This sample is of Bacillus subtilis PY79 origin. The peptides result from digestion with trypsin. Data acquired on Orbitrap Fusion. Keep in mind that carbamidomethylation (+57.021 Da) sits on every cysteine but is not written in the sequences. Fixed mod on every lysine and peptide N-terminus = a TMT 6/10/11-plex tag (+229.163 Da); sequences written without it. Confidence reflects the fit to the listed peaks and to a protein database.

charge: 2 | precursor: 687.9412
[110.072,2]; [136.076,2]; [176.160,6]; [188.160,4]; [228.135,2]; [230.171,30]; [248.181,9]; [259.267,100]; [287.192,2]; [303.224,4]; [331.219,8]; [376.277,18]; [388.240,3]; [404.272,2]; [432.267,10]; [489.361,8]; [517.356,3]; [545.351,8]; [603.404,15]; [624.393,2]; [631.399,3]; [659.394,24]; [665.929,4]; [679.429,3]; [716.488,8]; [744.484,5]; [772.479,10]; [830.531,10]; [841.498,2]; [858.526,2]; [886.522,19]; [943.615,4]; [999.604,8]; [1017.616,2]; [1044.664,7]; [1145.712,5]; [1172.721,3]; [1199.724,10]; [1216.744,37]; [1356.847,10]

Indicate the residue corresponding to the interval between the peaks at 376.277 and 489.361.
Difference 113.084, in line with leucine or isoleucine (L/I) (residue mass 113.084).

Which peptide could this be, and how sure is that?
TTLNINIK (0.99)

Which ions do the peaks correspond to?
230.17 = tag ion, 659.39 = b_4, 886.52 = b_6, 376.28 = y_1, 603.40 = y_3, 432.27 = b_2, 772.48 = b_5, 830.53 = y_5, 545.35 = b_3, 331.22 = b_1, 999.60 = b_7, 716.49 = y_4, 489.36 = y_2, 1044.66 = y_7, 744.48 = a_5, 303.22 = a_1, 943.62 = y_6, 517.36 = a_3, 679.43 = prec-NH3++, 631.40 = a_4, 404.27 = a_2, 858.53 = a_6, 228.14 = internal LN

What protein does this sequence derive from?
Oligopeptide-binding protein OppA (oppA, P24141), residues 40 to 47.